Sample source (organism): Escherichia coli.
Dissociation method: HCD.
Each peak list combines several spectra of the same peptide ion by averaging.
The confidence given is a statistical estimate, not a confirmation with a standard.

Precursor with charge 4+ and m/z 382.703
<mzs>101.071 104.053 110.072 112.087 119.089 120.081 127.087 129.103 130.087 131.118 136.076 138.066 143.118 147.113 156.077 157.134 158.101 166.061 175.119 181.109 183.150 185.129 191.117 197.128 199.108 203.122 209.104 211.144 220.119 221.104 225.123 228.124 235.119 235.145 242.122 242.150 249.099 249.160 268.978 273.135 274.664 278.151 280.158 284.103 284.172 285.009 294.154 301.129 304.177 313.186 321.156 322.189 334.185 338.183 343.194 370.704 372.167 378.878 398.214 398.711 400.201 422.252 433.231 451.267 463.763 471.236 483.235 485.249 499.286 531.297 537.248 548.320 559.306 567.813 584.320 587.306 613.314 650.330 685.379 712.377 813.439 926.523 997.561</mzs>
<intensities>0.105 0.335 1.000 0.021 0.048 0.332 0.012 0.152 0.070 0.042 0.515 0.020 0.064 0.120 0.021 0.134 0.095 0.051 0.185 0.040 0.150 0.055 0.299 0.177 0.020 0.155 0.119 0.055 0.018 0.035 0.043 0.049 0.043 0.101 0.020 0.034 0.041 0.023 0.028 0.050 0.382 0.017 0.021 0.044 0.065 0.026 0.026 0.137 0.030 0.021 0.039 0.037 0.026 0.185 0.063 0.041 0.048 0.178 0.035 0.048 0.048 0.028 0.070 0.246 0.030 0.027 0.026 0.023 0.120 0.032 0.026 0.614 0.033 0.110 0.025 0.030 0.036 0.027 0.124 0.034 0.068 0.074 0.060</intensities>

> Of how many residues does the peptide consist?
Peptide length = 12 residues.

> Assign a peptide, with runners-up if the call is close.
MVYHALQHPLYR
Confidence: 99%

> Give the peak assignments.
mz,ion
110.072,imm(H)
548.320,y4
136.076,imm(Y)
274.664,y4 2+
104.053,imm(M)
451.267,y3
175.119,y1
338.183,y2
378.878,y9 3+
203.122,a2
183.150,int(PL-CO)
301.129,int(YH)
157.134,int(AL-CO)
685.379,y5
499.286,y8 2+
209.104,int(HA)
567.813,y9 2+
101.071,imm(Q)
926.523,y7
433.231,y10 3+
813.439,y6
343.194,y5 2+
997.561,y8
211.144,int(PL)
185.129,int(AL)
273.135,int(YH-CO)
400.201,int(VYH)
372.167,int(YHA)
398.711,y6-NH3 2+
235.119,int(HP)
181.109,int(HA-CO)
321.156,y2-NH3
322.189,int(HAL)
242.150,int(LQ)
531.297,y4-NH3
463.763,y7 2+
471.236,int(VYHA)
485.249,int(YHAL)
112.087,imm(R-NH3)
313.186,int(ALQ)

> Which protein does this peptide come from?
Citrate lyase subunit beta (citE, P0A9I1), residues 58 to 69.

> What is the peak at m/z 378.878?
m/z 378.878 is due to y9 3+, that is, the last 9 residues (HALQHPLYR), charge 3+.